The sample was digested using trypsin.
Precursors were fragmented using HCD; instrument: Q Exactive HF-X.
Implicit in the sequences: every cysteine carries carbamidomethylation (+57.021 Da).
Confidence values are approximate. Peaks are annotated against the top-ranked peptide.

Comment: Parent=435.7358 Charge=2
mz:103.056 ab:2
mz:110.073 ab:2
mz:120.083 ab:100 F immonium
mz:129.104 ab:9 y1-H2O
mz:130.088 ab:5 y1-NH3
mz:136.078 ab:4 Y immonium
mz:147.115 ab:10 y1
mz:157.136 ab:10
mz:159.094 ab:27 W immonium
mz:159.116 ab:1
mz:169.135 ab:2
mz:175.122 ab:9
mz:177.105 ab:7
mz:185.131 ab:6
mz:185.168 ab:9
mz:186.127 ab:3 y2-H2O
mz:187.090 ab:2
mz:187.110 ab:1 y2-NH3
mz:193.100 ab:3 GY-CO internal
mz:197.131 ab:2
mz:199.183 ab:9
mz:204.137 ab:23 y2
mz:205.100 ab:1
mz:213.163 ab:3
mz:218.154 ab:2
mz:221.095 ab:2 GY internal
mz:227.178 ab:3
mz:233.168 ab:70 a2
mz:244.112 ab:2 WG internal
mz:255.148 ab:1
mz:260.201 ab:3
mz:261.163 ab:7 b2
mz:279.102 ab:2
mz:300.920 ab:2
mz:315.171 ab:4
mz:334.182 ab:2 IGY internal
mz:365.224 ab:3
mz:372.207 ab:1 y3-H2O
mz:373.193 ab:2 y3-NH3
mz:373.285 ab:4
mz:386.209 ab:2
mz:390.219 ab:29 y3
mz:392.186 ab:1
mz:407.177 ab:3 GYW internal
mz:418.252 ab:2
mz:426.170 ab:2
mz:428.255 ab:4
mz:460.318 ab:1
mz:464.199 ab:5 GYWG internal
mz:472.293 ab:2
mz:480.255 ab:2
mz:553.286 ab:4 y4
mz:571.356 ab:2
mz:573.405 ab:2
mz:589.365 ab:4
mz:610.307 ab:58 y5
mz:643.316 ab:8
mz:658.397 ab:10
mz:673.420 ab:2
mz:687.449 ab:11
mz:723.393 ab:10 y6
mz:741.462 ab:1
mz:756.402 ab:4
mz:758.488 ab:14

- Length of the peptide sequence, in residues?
  Peptide length = 7 residues.

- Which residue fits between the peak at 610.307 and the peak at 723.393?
  The match is leucine or isoleucine (L/I): gap 113.086, residue mass 113.084.

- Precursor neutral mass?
  The value is 869.457 Da, the product of (m/z − 1.00728) and 2.

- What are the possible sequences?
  {"FIGYWGK": "99%"}

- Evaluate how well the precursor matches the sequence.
  The calculated m/z equals 435.7291; accordingly, the error equals +15.5 ppm.

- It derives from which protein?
  Metal-dependent carboxypeptidase (ypwA, A0A2X0QIF6, Brochothrix thermosphacta), residues 144 to 150 (shared; other genes: 1).

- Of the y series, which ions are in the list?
  y1, y2, y3, y4, y5 and y6.